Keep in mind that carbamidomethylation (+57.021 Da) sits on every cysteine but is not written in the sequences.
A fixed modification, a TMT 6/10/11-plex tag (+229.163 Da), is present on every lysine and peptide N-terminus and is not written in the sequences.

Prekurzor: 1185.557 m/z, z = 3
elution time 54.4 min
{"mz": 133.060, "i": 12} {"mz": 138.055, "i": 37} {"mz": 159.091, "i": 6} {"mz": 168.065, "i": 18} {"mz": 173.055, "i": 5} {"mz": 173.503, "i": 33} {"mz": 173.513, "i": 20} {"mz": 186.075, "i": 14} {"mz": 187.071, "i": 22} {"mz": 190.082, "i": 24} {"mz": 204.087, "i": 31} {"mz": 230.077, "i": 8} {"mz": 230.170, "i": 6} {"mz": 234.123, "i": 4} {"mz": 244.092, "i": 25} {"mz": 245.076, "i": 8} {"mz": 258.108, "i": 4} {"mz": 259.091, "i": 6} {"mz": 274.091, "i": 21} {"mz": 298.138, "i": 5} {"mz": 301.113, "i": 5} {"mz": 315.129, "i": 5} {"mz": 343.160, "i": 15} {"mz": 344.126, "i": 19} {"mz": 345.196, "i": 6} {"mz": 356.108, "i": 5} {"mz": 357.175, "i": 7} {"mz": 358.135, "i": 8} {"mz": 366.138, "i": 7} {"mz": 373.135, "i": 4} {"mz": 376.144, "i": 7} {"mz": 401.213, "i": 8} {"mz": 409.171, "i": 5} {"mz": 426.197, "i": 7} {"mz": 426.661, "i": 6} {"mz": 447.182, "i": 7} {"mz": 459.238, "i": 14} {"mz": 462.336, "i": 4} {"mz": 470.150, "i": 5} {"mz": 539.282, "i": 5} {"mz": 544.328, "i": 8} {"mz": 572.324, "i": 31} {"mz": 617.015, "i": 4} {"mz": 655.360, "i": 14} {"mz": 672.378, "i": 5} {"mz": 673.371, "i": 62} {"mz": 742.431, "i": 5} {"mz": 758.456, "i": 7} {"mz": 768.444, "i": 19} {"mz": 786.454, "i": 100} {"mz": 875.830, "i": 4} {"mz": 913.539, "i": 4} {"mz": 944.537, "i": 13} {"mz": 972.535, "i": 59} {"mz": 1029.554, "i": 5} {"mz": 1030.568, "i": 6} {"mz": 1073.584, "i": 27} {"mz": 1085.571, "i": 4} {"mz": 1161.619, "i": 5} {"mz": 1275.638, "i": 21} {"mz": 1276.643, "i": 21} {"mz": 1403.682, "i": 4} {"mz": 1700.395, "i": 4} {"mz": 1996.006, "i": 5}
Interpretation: DNLTLWTSDM[Oxidation]QGDGEEQNKEALQDVED (probable)
Chemical formula: C142[13C]8H234N36[15N]2O59S | Theoretical neutral mass: 3553.6408 Da | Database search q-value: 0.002 | Protein's organism: Homo sapiens | Neutral mass: 3553.649 Da | Peptide ends: one end was not made by the enzyme | Order not fixed by the main ion series: S8-D9, M10-D27
Peak assignments: imm(W) 159.09; int(GD) 173.06; int(GE) 187.07; int(GDG) 230.08; whole tag 230.17; int(QD) 244.09; y2-H2O 245.08; int(EQ) 258.11; int(EE) 259.09; int(QGD) 301.11; int(QDV) 343.16; b1 345.20; int(LQD) 357.18; int(QGDG) 358.14; b2 459.24; a3 544.33; b3 572.32; b4-H2O 655.36; b4 673.37; a5 758.46; b5-H2O 768.44; b5 786.45; a6 944.54; b6 972.54; b7 1073.58; b9 1275.64; b9 M+1 1276.64

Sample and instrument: Sample species: Homo sapiens. Sample details: material: pituitary tumour tissue; clinical group: non-functioning pituitary tumour; extract: TiO2 phosphopeptide enrichment; tmt channels: non-invasive/non-recurrent (126), invasive (127, 129), recurrent (130); fraction: bRPLC fraction 11. Peptides were produced with trypsin as the protease. MS/MS on LTQ Orbitrap, fragmentation by HCD.